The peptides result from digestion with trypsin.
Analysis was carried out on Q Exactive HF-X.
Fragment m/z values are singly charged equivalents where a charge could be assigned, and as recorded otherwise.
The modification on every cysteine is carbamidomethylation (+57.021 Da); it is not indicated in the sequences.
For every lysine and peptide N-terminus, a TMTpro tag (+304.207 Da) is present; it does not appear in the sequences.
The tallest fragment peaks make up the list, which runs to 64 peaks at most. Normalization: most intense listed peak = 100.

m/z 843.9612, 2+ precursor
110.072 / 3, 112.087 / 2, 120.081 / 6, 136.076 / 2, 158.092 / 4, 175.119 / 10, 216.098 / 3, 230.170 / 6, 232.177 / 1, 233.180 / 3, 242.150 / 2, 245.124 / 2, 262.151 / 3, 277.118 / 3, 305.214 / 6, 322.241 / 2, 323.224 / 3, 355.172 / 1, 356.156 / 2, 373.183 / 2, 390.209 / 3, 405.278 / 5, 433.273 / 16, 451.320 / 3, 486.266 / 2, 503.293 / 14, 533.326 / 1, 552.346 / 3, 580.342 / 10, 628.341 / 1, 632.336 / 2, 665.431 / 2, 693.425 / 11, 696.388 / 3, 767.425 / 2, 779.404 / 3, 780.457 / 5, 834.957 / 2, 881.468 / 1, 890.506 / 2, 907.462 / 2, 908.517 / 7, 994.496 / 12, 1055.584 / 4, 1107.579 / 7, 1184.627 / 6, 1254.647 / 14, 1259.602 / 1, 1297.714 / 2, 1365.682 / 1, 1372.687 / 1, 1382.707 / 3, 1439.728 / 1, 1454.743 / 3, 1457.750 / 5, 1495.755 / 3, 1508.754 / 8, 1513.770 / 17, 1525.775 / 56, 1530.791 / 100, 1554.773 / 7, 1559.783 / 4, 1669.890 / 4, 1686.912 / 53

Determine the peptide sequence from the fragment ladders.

Precursor m/z 843.9612, charge 2+, neutral mass 1685.908 Da.

y series, reading in from the C-terminus, initial value water plus a proton (19.018):
y1 175.119: +156.101 = R
y2 262.151: +87.032 = S
y3 390.209: +128.058 = Q
y4 503.293: +113.084 = L/I
y5 632.336: +129.043 = E
y6 779.404: +147.068 = F
y7 907.462: +128.058 = Q
y8 994.496: +87.034 = S
y9 1107.579: +113.083 = L/I
y10 1254.647: +147.068 = F
From the last y ion to the whole peptide (MH+): 432.27 = Q with the terminal +304.21

b ions, from the N-terminus, starting at a proton (1.007):
b1 433.273: +432.266 = Q with the terminal +304.21
b2 580.342: +147.069 = F
b3 693.425: +113.083 = L/I
b4 780.457: +87.032 = S
b5 908.517: +128.060 = Q
b6 1055.584: +147.067 = F
b7 1184.627: +129.043 = E
b8 1297.714: +113.087 = L/I
Remaining mass between the last b ion and MH+ - H2O: 371.19 = a stretch of undetermined residues

Matched peptide: QFLSQFELQSR. Calculated mass: 1685.906 Da. The steps do not tell L from I, so the letters chosen there are not shown by the ladders.

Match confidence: 0.99
Fragment ions:
* 112.087 = immonium R-NH3
* 120.081 = immonium F
* 158.092 = y1-NH3
* 175.119 = y1
* 245.124 = y2-NH3
* 262.151 = y2
* 305.214 = intact tag
* 373.183 = y3-NH3
* 390.209 = y3
* 405.278 = a1
* 433.273 = b1
* 486.266 = y4-NH3
* 503.293 = y4
* 552.346 = a2
* 580.342 = b2
* 632.336 = y5
* 665.431 = a3
* 693.425 = b3
* 779.404 = y6
* 780.457 = b4
* 834.957 = prec-H2O++
* 890.506 = b5-H2O
* 907.462 = y7
* 908.517 = b5
* 994.496 = y8
* 1055.584 = b6
* 1107.579 = y9
* 1184.627 = b7
* 1254.647 = y10
* 1297.714 = b8
* 1686.912 = prec